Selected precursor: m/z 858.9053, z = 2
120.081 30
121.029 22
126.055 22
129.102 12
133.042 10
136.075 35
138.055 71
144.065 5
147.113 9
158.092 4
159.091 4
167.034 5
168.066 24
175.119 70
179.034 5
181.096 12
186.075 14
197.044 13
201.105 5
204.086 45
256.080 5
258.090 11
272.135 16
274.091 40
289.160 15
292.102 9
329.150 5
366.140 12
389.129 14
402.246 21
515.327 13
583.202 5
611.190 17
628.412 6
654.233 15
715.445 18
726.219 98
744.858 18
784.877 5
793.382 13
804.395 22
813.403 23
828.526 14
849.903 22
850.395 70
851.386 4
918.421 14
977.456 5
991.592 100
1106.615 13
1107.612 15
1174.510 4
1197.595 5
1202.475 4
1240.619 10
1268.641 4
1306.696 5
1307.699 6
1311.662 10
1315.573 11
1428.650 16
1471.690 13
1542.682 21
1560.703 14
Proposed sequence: MPC(+57.02)AEDYLSLILNR with a sodium ion in place of a proton (+21.982 Da); the site is not settled (confidence 90%)
Assigned peaks: 133.042 C(cam) immonium; 136.075 Y immonium; 158.092 y1-NH3; 175.119 y1; 201.105 a2; 258.090 PC(+57.02) internal; 272.135 y2-NH3; 289.160 y2; 389.129 b3; 402.246 y3; 515.327 y4; 611.190 b5; 628.412 y5; 715.445 y6; 726.219 b6; 744.858 y12++; 784.877 y13-NH3++; 793.382 y13++; 828.526 y7; 849.903 precursor-H2O++; 850.395 precursor-NH3++; 991.592 y8; 1106.615 y9; 1107.612 y9 iso1; 1202.475 b10; 1240.619 y10-NH3; 1311.662 y11-NH3; 1315.573 b11; 1428.650 b12; 1471.690 y12-NH3; 1542.682 b13

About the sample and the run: Proteins were proteolysed with trypsin.